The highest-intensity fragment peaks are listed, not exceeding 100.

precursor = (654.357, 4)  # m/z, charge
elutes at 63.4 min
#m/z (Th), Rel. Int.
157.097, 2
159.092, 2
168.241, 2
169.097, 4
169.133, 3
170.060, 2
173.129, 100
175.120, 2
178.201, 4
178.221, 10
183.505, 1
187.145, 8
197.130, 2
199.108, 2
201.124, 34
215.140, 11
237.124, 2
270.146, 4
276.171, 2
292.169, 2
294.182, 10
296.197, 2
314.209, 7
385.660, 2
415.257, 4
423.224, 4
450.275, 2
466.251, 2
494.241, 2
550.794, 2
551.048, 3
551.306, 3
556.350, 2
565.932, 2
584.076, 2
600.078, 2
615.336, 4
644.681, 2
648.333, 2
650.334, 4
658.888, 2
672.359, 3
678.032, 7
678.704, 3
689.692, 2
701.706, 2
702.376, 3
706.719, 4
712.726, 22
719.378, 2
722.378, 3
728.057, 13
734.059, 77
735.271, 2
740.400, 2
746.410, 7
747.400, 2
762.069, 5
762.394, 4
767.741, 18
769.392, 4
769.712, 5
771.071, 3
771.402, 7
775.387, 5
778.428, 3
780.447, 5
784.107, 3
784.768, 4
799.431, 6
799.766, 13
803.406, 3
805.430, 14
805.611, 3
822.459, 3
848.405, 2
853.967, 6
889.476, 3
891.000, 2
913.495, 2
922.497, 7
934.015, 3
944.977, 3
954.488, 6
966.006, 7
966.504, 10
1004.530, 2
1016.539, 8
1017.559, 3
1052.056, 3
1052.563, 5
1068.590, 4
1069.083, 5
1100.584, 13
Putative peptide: TVLTPATSHM[+15.9949]GSVTIRIPANKEFK, 99%
Modifications: oxidation on M10
Theoretical neutral mass: 2613.3949 Da
Intensity explained: 65%
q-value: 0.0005
Residues the ladder does not order: T1-V2, G11-V13, T14-K21, F23-K24
Peak labels: 294.182 [y(2)] | 423.224 [y(3)] | 658.888 [y(11)++] | 780.447 [y(14)++] | 853.967 [y(15)++] | 922.497 [y(16)++] | 615.336 [y(16)+++] | 966.006 [y(17)++] | 1016.539 [y(18)++] | 678.032 [y(18)+++] | 1052.056 [y(19)++] | 701.706 [y(19)+++] | 1100.584 [y(20)++] | 734.059 [y(20)+++] | 767.741 [y(21)+++] | 805.430 [y(22)+++] | 201.124 [b(2)] | 314.209 [b(3)] | 415.257 [b(4)] | 276.171 [y(2)-H2O] | 648.333 [y(5)-NH3] | 719.378 [y(6)-NH3] | 913.495 [y(16)-H2O++] | 934.015 [y(17)-CH4SO++] | 1068.590 [y(20)-CH4SO++] | 296.197 [b(3)-H2O] | 173.129 [a(2)] | 169.097 [int PA] | 187.145 [int LT-CO] | 197.130 [int LT-H2O] | 199.108 [int TP] | 215.140 [int LT] | 270.146 [int TPA] | 966.504 [y(17)++ iso1] | 1052.563 [y(19)++ iso1] | 1069.083 [y(20)-CH4SO++ iso1]

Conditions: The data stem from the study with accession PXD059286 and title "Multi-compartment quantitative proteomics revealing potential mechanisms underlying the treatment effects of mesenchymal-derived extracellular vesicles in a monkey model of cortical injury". This one is from Macaca mulatta. High Select depletion of abundant plasma proteins, detergent-cocktail extraction, precipitation and on-pellet trypsin digestion (SEPOD); nano-LC on 65 cm CSH C18 column, 180 min gradient, Orbitrap Fusion Lumos DDA, 240k MS1, HCD MS2 in Orbitrap. Conditions of this sample: material: depleted plasma; health: cortical injury of primary motor cortex; time: 14 days after injury (before second infusion). Enzyme: trypsin. Instrument: Orbitrap Fusion Lumos (fragmentation by HCD).